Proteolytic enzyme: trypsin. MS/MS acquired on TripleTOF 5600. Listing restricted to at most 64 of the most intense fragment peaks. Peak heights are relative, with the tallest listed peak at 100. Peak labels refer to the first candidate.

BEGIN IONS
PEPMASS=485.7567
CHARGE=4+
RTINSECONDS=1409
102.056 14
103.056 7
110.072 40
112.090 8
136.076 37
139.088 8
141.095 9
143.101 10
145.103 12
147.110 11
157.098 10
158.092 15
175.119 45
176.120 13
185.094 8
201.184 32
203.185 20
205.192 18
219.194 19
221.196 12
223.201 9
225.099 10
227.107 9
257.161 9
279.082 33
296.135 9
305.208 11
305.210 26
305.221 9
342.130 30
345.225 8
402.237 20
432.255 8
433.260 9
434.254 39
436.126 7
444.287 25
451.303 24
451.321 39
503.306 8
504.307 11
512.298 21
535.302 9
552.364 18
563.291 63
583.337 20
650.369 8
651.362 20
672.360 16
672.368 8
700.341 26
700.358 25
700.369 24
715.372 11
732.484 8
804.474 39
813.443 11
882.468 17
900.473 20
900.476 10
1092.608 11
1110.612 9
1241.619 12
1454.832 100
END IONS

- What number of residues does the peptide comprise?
  Length: 11 residues.

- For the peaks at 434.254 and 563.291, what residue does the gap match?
  A residue mass of 129.043, that of glutamate (E), matches the observed gap of 129.037.

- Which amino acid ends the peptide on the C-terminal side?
  K (lysine).

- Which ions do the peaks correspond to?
  y1 451.321; y2 552.364; b1 434.254; b2 563.291; b3 700.358; b4 813.443; b5 900.473; b8 1241.619; b5-H2O 882.468; a2 535.302; a3 672.360; int PED 342.130; E immonium 102.056; H immonium 110.072

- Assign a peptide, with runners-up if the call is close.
  [iTRAQ8plex]-EEHLSPEDFTK[iTRAQ8plex]
Estimated confidence: secure

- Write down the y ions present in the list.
  y1 and y2.